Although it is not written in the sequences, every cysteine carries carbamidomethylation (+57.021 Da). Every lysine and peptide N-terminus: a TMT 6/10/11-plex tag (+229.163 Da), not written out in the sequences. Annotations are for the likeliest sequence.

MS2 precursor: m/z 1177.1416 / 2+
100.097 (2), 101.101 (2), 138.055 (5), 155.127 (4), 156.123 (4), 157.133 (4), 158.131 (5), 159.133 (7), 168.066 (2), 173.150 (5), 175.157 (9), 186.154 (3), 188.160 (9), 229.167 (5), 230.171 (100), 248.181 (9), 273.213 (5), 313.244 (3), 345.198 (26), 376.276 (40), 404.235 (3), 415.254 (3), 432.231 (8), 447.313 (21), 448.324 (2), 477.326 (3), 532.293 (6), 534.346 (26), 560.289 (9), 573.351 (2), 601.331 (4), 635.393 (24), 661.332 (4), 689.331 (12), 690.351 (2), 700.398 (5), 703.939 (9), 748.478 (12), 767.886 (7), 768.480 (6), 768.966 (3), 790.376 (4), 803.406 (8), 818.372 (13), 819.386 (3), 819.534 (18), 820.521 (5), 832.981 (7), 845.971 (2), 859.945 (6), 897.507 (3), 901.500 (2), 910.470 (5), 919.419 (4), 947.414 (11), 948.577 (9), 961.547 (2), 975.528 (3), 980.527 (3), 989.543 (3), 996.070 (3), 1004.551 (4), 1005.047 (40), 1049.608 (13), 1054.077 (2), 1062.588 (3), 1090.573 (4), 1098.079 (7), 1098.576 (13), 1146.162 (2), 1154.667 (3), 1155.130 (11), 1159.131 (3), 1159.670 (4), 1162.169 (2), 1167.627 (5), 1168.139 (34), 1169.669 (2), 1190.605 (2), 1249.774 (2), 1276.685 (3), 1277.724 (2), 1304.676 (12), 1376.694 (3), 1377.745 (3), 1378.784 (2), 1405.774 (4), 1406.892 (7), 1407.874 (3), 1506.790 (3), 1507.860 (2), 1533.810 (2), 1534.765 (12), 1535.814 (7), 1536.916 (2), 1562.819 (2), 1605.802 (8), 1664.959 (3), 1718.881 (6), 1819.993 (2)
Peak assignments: 230.171 tag ion, 345.198 b1, 376.276 y1, 404.235 a2, 432.231 b2, 447.313 y2, 532.293 a3, 534.346 y3, 560.289 b3, 635.393 y4, 661.332 a4, 689.331 b4, 703.939 y9^2, 748.478 y5, 767.886 b9^2, 790.376 a5, 803.406 b10^2, 818.372 b5, 832.981 y11^2, 859.945 b11^2, 897.507 y12^2, 910.470 b12^2, 919.419 a6, 947.414 b6, 1005.047 y14^2, 1049.608 y8, 1168.139 precursor-H2O^2, 1276.685 a7, 1304.676 b7, 1534.765 b9, 1605.802 b10, 1664.959 y11, 1718.881 b11
Top candidate: DSQEEEKTEALTSAK (0.99)
Modified residues: only the fixed ones
Calculated mass: 2352.2629 Da
Precursor error: +2.4 ppm
Matched intensity: 64%
Bonds covered: 13 of 14
From protein: Gelsolin (GSN, Q3SX14)
Position in protein: 663-677
Organism: Bos taurus
Neutral mass: 2352.269 Da
Order not shown by the fragments: T8-E9

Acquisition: Sampled organism(s): Bos taurus. Digestion of the proteins employed trypsin. The peptides were measured on Q Exactive.